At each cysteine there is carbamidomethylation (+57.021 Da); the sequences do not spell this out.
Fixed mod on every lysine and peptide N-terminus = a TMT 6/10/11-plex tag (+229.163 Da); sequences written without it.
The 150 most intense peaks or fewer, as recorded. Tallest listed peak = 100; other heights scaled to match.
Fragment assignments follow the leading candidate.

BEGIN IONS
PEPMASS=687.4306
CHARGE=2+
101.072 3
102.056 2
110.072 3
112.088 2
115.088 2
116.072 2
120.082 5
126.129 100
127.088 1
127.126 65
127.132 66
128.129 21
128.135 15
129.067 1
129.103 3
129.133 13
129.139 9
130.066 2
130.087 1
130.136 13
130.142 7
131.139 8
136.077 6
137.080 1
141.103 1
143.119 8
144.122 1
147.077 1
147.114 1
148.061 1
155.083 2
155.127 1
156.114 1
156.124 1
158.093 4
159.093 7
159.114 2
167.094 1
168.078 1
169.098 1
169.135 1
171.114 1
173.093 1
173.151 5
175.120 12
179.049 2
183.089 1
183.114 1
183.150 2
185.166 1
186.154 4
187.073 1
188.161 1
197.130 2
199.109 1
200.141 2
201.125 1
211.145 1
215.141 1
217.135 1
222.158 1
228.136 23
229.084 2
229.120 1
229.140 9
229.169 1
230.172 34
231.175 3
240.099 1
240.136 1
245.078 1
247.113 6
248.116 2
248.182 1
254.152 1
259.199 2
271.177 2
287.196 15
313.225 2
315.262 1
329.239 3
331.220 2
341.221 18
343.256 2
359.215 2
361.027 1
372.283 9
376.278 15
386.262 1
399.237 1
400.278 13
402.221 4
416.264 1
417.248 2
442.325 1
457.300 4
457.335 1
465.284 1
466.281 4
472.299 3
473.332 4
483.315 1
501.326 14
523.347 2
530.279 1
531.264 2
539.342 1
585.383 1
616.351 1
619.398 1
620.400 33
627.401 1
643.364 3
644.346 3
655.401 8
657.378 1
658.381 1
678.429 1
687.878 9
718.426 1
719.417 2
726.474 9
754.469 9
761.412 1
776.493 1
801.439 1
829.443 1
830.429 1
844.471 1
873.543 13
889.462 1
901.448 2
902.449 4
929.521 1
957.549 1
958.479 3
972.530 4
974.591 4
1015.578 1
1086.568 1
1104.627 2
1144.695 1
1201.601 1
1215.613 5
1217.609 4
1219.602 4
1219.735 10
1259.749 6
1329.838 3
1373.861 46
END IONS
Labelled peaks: 376.28 -> y1 +K, 523.35 -> y2 +F, 620.40 -> y3 +P, 776.49 -> y5 +GV, 873.54 -> y6 +P, 974.59 -> y7 +T, 287.20 -> b1 +G, 400.28 -> b2 +I, 501.33 -> b3 +T, 655.40 -> b5 +PG, 754.47 -> b6 +V, 483.32 -> b3-H2O, 259.20 -> a1, 372.28 -> a2, 473.33 -> a3, 627.40 -> a5, 726.47 -> a6, 678.43 -> precursor-H2O++, 1373.86 -> precursor, 254.15 -> PGV internal, 120.08 -> immonium F, 230.17 -> cleaved tag, 126.13 -> reporter ion, 127.13 -> reporter ion, 127.13 -> reporter ion, 128.13 -> reporter ion, 128.14 -> reporter ion, 129.13 -> reporter ion, 129.14 -> reporter ion, 130.14 -> reporter ion, 130.14 -> reporter ion, 131.14 -> reporter ion, 231.18 -> cleaved tag isotope
Peptide call: GITPGVPFK
Certainty: 99%
Molecular formula: C60[13C]8H110N12[15N]2O15; Theoretical neutral mass: 1372.8484 Da; Mass error: -1.3 ppm; Matched intensity: 66%; Bonds covered: 8 of 8; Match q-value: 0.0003; Source protein: DUF1254 domain-containing protein (H16_B1582, Q0K0V5); Location: 270-278; Protein's organism: Cupriavidus necator; Observed mass: 1372.847 Da; Specificity: one end was not made by the enzyme

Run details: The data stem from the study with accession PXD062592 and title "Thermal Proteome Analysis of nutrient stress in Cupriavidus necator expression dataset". The sample was prepared from Cupriavidus necator H16. The sample: strain: H16; material: cells. The peptides come from proteins digested with trypsin. Tandem mass spectra were obtained on Q Exactive. Where isotope peaks gave a fragment's charge, it was converted to its singly charged m/z.